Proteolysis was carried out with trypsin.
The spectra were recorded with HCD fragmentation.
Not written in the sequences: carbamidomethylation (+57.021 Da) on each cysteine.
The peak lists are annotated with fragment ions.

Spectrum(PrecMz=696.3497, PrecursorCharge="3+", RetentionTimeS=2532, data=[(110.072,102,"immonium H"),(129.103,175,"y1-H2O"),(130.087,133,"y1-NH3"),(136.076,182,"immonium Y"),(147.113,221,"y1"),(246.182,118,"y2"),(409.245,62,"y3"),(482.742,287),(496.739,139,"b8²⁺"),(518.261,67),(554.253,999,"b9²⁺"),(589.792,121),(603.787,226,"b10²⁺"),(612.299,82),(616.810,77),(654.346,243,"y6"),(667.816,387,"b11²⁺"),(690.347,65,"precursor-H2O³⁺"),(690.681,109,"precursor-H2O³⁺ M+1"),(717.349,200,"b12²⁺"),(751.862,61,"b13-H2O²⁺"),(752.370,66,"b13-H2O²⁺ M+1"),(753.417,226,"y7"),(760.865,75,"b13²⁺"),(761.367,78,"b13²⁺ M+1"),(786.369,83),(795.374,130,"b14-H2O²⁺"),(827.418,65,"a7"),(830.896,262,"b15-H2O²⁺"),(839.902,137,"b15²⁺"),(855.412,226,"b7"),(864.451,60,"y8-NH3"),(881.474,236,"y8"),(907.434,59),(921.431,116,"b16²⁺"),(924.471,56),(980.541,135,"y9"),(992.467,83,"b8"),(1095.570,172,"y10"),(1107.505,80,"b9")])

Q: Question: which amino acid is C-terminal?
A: K (lysine).

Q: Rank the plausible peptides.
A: [-17.0265]-QNLSRSWHDVQVSSAYVK
Est. probability: 0.99

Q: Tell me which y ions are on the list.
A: y1, y2, y3, y6, y7, y8, y9 and y10.

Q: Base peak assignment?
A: m/z 554.253 = b9²⁺; the first 9 residues (QNLSRSWHD), charge 2+.

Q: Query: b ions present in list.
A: b7, b8, b9, b10, b11, b12, b13, b15 and b16.

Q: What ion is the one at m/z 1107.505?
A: The ion at m/z 1107.505 is b9, corresponding to the first 9 residues (QNLSRSWHD), charge 1+.